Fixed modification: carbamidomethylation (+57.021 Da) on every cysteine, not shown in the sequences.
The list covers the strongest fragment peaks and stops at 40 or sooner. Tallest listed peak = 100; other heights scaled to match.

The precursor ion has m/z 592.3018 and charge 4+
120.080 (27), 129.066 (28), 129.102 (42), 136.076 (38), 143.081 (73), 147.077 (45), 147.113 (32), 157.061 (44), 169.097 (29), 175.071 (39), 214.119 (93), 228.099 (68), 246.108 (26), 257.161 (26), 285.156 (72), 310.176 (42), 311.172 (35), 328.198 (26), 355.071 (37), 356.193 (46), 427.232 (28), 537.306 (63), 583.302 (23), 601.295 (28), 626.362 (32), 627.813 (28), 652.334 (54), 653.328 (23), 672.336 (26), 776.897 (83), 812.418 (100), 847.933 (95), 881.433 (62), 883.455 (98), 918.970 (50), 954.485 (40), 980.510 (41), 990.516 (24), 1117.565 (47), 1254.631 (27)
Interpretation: SSAAAAAAAAAGQIHHVTQN(+0.98)GGLYK
Confidence: secure
Precursor error: +0.3 ppm | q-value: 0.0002 | Organism: Homo sapiens | Neutral mass: 2365.178 Da | Residues whose order the peaks leave open: G12-I14, T18-Q19, G21-L23
Fragment assignments:
y15^2+: 812.418
y17^2+: 883.455
y16^2+: 847.933
int(AAA): 214.119
y14^2+: 776.897
int(AA): 143.081
int(AAAA): 285.156
b3-H2O: 228.099
y5: 537.306
y8: 881.433
y6: 652.334
y18^2+: 918.970
y10: 1117.565
a2: 147.077
b2-H2O: 157.061
y2: 310.176
y1-H2O: 129.102
y9: 980.510
y19^2+: 954.485
b2: 175.071
immonium Y: 136.076
y1: 147.113
y11^2+: 627.813
int(AG): 129.066
b8: 601.295
y11: 1254.631
b9: 672.336
b3: 246.108

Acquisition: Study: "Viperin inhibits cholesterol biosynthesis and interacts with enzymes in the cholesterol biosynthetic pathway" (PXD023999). The material is from Homo sapiens. Sample details: strain: HEK293T; material: cells; genotype: 3x-FLAG-viperin overexpression; treatment: anti-FLAG pull-down; extract: anti-FLAG immunoprecipitation. Cleaved with trypsin. Instrument = Orbitrap Fusion; fragmentation = HCD.